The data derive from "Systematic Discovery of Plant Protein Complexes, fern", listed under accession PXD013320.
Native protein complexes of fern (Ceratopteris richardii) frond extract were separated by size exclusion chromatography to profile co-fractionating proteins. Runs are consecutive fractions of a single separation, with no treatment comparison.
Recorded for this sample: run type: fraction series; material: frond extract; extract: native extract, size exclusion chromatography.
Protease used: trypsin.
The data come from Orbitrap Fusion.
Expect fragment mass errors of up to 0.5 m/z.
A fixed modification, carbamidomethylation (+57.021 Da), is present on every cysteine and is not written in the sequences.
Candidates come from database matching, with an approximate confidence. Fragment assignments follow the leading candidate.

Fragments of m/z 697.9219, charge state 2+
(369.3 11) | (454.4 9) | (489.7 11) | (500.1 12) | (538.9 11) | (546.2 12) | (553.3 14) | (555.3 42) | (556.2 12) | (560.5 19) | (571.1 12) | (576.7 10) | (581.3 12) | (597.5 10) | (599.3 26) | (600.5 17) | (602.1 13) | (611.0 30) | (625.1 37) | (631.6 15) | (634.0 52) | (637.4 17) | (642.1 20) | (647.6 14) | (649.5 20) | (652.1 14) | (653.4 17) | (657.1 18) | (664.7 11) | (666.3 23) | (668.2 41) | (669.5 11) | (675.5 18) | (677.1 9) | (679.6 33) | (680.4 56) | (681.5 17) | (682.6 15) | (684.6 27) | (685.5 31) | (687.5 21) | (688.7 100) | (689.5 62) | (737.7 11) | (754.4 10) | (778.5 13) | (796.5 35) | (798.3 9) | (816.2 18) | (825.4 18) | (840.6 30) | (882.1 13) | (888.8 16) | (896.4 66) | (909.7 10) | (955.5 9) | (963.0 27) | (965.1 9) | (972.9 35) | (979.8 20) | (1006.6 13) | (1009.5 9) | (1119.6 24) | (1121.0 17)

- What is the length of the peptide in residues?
  A total of 12 residues.

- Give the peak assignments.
  599.3 y5, 840.6 y7 +LK, 955.5 y8 +D, 555.3 b5, 668.2 b6 +L, 796.5 b7 +K, 1006.6 b9 +PL, 1119.6 b10 +I, 625.1 b11++ +E, 581.3 y5-H2O, 778.5 b7-H2O, 688.7 p-H2O++, 556.2 b5 13C

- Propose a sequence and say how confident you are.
  RPVSDLKPLIEK
Est. probability: 0.99

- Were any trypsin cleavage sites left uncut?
  Zero missed sites.

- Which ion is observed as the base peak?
  It is p-H2O++ at m/z 688.7: the whole peptide after loss of water.

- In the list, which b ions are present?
  b5, b6, b7, b9, b10 and b11.